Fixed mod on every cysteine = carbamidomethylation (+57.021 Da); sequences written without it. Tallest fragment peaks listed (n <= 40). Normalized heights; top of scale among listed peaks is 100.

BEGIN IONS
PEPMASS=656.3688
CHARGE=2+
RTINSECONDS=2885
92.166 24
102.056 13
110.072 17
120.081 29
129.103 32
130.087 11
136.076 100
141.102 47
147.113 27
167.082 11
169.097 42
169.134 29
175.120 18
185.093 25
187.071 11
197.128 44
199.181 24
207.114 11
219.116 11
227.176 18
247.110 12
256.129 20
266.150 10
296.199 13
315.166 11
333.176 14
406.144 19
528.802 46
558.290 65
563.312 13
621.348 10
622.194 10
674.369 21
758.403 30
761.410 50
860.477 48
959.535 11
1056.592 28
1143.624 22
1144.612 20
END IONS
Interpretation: APSPVVSPTELSK
Posterior probability: 99%
Theoretical neutral mass: 1310.7082 Da | Precursor error: +11.3 ppm | Backbone bonds with an ion: 7 of 12 | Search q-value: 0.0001 | Source protein: SH3 and multiple ankyrin repeat domains protein 2 (Shank2, Q80Z38) | Residues whose order the peaks leave open: A1-P2, P8-S12
Ions assigned: 147.113: y1; 674.369: y6; 761.410: y7; 860.477: y8; 959.535: y9; 1056.592: y10; 528.802: y10(2+); 1143.624: y11; 169.097: b2; 256.129: b3; 129.103: y1-H2O; 130.087: y1-NH3; 563.312: y11-H2O(2+); 141.102: a2; 296.199: int PVV; 102.056: imm. E

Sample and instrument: Taxon: Mus musculus. Conditions of this sample: material: brain tryptic digest; dose: 100 ng peptide injected. The proteins were cleaved with trypsin. Spectra from Q Exactive, fragmentation method HCD.